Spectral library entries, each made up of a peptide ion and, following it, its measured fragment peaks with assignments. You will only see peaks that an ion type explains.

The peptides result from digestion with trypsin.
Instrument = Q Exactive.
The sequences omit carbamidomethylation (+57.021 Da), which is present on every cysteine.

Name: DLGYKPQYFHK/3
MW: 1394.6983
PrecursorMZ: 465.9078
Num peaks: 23
101.072 17 imm. Q
101.108 19 imm. K
110.072 202 imm. H
120.081 114 imm. F
129.102 999 y1-H2O
130.086 55 y1-NH3
136.076 222 imm. Y
147.113 67 y1
201.124 846 a2
226.118 89 int. PQ
229.118 30 b2
257.141 11 int. FH-CO
266.162 63 y2-H2O
284.172 97 y2
285.135 41 int. FH
292.166 25 int. YK
389.181 96 int. PQY
431.241 36 y3
448.199 29 int. YFH
536.248 41 int. PQYF
594.306 53 y4
673.307 60 int. PQYFH
819.416 292 y6
Chance of being right: 99%

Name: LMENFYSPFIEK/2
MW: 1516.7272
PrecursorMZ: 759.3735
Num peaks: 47
102.055 68 imm. E
104.053 179 imm. M
120.081 536 imm. F
129.103 147 y1-H2O
130.087 93 y1-NH3
136.076 201 imm. Y
147.113 161 y1
157.097 44 int. SP-CO
185.092 56 int. SP
215.139 33 int. IE-CO
216.098 35 int. EN-CO
217.137 999 a2
226.083 79 int. EN-H2O
233.096 98 int. ME-CO
233.165 60 int. FI-CO
234.124 99 int. NF-CO
243.133 47 int. IE
244.093 208 int. EN
245.130 652 b2
251.103 34 int. YS
258.145 187 y2-H2O
261.090 151 int. ME
261.160 36 int. FI
262.119 74 int. NF
276.156 169 y2
283.144 50 int. FY-CO
311.138 33 int. FY
314.152 27 int. SPF-H2O
332.161 238 int. SPF
358.213 185 int. PFI
373.151 64 int. ENF-H2O
374.172 36 b3
375.132 133 int. MEN
389.240 227 y3
391.164 67 int. ENF
425.183 75 int. NFY
445.245 56 int. SPFI
487.256 155 int. PFIE
495.223 48 int. FYSP
536.308 58 y4
633.362 631 y5
702.387 31 y6-H2O
720.398 315 y6
883.457 201 y7
1030.517 71 y8
1144.559 59 y9
1273.613 28 y10
Chance of being right: 99%

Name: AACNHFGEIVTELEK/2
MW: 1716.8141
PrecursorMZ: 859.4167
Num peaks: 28
102.055 327 imm. E
110.072 630 imm. H
120.081 214 imm. F
129.102 999 y1-H2O
130.086 641 y1-NH3
133.043 480 imm. C(cam)
143.081 90 b2
147.113 955 y1
201.124 129 int. VT
215.139 266 int. EI-CO
231.097 232 int. TE
243.135 101 int. EI
252.108 133 int. NH
258.145 738 y2-H2O
275.080 108 int. CN
276.155 332 y2
344.180 107 int. TEL
389.239 420 y3
518.287 123 y4
526.219 313 a5
554.213 424 b5
619.331 171 y5
701.277 290 b6
870.305 167 b8-NH3
887.346 900 b8
1000.428 494 b9
1017.539 241 y9
1099.494 154 b10
Chance of being right: 99%